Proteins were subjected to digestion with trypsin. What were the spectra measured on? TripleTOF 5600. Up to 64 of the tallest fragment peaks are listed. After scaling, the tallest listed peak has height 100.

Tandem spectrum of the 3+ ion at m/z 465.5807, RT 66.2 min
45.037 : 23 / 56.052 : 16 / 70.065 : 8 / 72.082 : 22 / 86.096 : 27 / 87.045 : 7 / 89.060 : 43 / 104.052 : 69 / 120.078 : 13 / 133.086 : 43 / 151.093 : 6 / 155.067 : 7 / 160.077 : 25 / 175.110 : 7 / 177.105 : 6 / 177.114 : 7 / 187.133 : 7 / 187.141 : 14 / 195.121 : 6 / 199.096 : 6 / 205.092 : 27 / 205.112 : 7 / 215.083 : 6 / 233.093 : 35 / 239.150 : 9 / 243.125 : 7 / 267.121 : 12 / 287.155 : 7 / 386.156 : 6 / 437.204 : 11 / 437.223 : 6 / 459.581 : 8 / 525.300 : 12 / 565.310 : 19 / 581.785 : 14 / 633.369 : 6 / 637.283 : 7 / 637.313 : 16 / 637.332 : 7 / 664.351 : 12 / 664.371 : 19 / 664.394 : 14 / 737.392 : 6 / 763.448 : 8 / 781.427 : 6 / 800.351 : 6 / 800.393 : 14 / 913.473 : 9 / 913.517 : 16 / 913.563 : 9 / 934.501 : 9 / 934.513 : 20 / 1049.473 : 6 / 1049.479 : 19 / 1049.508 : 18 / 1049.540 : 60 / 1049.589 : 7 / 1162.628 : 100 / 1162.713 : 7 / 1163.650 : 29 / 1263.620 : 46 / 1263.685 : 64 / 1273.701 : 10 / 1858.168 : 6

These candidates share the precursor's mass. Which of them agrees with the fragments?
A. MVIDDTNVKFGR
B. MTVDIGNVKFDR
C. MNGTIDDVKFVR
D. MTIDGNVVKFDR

D. In terms of matched b and y ions, the counts are 1 for A, 6 for B, 2 for C and 9 for D.

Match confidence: 0.99
Fragment ions: 72.08 -> imm V | 86.10 -> imm L/I | 104.05 -> imm M | 120.08 -> imm F | 215.08 -> b2-H2O | 233.09 -> b2 | 437.22 -> y3 | 459.58 -> precursor-H2O^3 | 565.31 -> y4 | 664.37 -> y5 | 763.45 -> y6 | 934.51 -> y8 | 1049.54 -> y9 | 1162.63 -> y10 | 1163.65 -> y10 13C | 1263.69 -> y11